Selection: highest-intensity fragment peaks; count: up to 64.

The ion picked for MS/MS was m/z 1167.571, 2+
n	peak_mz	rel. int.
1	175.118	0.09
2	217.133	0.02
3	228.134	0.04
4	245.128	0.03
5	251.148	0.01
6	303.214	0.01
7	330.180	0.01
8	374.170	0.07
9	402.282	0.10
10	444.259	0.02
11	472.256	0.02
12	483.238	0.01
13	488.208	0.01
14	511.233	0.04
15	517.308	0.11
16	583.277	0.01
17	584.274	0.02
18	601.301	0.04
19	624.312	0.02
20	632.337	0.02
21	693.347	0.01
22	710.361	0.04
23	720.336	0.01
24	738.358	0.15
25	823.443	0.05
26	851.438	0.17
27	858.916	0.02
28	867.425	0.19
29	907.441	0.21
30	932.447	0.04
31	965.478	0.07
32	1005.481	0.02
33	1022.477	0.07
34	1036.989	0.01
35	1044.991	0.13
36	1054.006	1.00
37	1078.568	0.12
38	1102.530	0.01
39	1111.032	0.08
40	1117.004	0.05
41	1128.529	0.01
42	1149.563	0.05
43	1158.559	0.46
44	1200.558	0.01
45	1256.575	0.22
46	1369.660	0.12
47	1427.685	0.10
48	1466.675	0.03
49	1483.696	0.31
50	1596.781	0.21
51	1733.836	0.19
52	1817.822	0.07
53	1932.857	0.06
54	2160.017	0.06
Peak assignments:
y1	175.118
int PF-28	217.133
b2	228.134
int PF	245.128
int HL	251.148
y2	303.214
int PFE	374.170
y3	402.282
a4	444.259
b4	472.256
int PFEH	511.233
y4	517.308
b5-17	584.274
b5	601.301
int PFEHL	624.312
y5	632.337
a6	710.361
b6-18	720.336
b6	738.358
a7	823.443
b7	851.438
y15-17(2+)	858.916
y15(2+)	867.425
y8	907.441
b8	965.478
y17(2+)	1005.481
y9	1022.477
y18-18(2+)	1044.991
y18(2+)	1054.006
b9	1078.568
y19(2+)	1111.032
parent-18(2+)	1158.559
y11	1256.575
y12	1369.660
b12	1427.685
y13-17	1466.675
y13	1483.696
y14	1596.781
y15	1733.836
b16	1817.822
b17	1932.857
b19	2160.017
Proposed peptides:
* LNPFEHLNLSFDSSTDDVKR [0.99]
Modifications: none
Chemical formula: C102H156N28O35
Matched intensity: 95%
Bonds covered: 16 of 19
Protein's organism: Arabidopsis thaliana
Order not fixed by the main ion series: S10-F11, S13-T15

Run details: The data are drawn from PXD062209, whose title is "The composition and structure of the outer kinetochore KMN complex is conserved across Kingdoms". The sample was obtained from Arabidopsis thaliana. Sample details: material: cell suspension culture; extract: GSrhino affinity purification, on-bead digest. Digestion was done with trypsin. Instrument: Q Exactive.